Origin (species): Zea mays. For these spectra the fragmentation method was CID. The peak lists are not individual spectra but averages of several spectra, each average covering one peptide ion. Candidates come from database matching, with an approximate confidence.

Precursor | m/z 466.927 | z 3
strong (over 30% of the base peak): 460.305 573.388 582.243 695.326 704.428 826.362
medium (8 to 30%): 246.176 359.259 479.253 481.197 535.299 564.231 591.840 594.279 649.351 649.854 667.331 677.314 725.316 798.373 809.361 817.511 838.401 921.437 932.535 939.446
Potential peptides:
1. TDIHDLMLTIVK | 99%
Chemical formula: C62H107N15O19S
Monoisotopic mass: 1397.7588 Da
Ion assignments: 246.176 y_2 | 359.259 y_3 | 460.305 y_4 | 573.388 y_5 | 704.428 y_6 | 817.511 y_7 | 932.535 y_8 | 535.299 y_9 2+ | 591.840 y_10 2+ | 649.351 y_11 2+ | 582.243 b_5 | 695.326 b_6 | 826.362 b_7 | 939.446 b_8 | 564.231 b_5-H2O | 677.314 b_6-H2O | 921.437 b_8-H2O | 667.331 a_6 | 798.373 a_7 | 479.253 internal IHDL | 481.197 internal DIHD | 649.854 y_11 2+ M+1